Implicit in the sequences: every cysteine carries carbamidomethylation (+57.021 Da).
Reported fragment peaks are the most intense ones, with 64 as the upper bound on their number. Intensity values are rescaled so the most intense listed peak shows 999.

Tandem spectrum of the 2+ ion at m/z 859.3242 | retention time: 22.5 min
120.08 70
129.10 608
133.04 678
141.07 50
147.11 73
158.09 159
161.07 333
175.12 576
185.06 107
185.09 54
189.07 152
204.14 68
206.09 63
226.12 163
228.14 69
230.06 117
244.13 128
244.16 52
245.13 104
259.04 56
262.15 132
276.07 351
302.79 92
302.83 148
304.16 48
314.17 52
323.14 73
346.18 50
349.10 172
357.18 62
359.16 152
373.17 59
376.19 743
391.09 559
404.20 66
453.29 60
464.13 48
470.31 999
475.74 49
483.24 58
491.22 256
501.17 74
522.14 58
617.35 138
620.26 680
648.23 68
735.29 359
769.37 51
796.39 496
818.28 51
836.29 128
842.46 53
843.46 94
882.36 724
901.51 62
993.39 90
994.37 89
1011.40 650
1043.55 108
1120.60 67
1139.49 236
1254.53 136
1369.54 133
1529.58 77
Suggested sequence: GMCDDKEFDEDNSR
Conf.: 99%
Close rivals: none in contention
Calculated monoisotopic mass: 1716.6356 Da | Mass error: -1.0 ppm | Matched intensity: 63% | Cleavages seen: 12 of 13 | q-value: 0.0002
Fragment annotation: 120.08 = imm(F); 133.04 = imm(C(cam)); 158.09 = y1-NH3; 161.07 = a2; 175.12 = y1; 189.07 = b2; 244.13 = internal DK; 262.15 = y2; 276.07 = internal CD; 349.10 = b3; 359.16 = y3-NH3; 373.17 = internal DKE; 376.19 = y3; 391.09 = internal CDD; 464.13 = b4; 491.22 = y4; 620.26 = y5; 735.29 = y6; 818.28 = b7-H2O; 836.29 = b7; 882.36 = y7; 993.39 = y8-H2O; 994.37 = y8-NH3; 1011.40 = y8; 1139.49 = y9; 1254.53 = y10; 1369.54 = y11; 1529.58 = y12

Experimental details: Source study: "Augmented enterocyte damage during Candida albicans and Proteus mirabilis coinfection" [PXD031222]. Species listed for the study: Candida albicans and Proteus mirabilis HI4320. Conditions of this sample: strain: HI4320; medium: KBM cell culture medium; treatment: none (unconditioned medium); time: 5 h. Proteins were cut into peptides with trypsin. Spectrometer: Q Exactive HF.